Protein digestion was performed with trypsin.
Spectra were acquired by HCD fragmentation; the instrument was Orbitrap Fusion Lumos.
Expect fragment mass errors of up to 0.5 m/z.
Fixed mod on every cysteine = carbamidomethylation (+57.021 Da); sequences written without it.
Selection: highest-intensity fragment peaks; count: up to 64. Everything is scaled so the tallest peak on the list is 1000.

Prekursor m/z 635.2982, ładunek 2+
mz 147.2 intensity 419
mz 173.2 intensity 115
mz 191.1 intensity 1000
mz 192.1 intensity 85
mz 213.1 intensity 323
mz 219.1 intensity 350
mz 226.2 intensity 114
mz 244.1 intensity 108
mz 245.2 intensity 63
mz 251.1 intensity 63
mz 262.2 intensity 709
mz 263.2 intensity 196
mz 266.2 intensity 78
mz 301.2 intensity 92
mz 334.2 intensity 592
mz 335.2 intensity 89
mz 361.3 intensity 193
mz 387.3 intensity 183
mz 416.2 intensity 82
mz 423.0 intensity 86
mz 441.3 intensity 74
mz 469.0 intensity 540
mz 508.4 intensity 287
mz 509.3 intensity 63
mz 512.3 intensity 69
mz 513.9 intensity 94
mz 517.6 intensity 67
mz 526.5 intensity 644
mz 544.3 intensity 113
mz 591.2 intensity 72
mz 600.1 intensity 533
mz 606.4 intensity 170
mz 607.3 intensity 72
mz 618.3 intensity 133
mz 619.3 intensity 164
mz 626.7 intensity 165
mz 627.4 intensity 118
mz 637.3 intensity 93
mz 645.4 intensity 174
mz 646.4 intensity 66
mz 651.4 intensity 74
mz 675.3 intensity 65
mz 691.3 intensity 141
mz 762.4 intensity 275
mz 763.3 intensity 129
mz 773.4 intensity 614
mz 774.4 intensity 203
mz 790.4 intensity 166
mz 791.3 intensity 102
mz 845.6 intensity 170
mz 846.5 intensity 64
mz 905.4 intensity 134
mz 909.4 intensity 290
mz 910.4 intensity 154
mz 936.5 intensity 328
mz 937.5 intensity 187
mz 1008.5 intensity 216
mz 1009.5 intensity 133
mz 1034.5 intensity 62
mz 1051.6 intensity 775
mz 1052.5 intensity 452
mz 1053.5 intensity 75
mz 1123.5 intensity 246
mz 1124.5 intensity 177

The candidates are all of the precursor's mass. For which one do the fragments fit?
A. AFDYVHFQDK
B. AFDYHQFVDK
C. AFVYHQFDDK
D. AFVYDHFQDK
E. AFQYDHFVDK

B = AFDYHQFVDK. Count of matched b and y ions: 13 for A, 17 for B, 9 for C, 8 for D and 13 for E.

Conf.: 99%
Peak labels: 147.2 (y1), 191.1 (a2), 219.1 (b2), 244.1 (y2-H2O), 262.2 (y2), 334.2 (b3), 361.3 (y3), 387.3 (y6 2+), 469.0 (y7 2+), 508.4 (y4), 509.3 (y4 M+1), 526.5 (y8 2+), 600.1 (y9 2+), 606.4 (a5), 618.3 (y5-H2O), 619.3 (y5-NH3), 626.7 (prec-H2O 2+), 762.4 (b6), 763.3 (b6 M+1), 773.4 (y6), 774.4 (y6 M+1), 909.4 (b7), 910.4 (b7 M+1), 936.5 (y7), 937.5 (y7 M+1), 1008.5 (b8), 1009.5 (b8 M+1), 1034.5 (y8-NH3), 1051.6 (y8), 1052.5 (y8 M+1), 1123.5 (b9), 1124.5 (b9 M+1)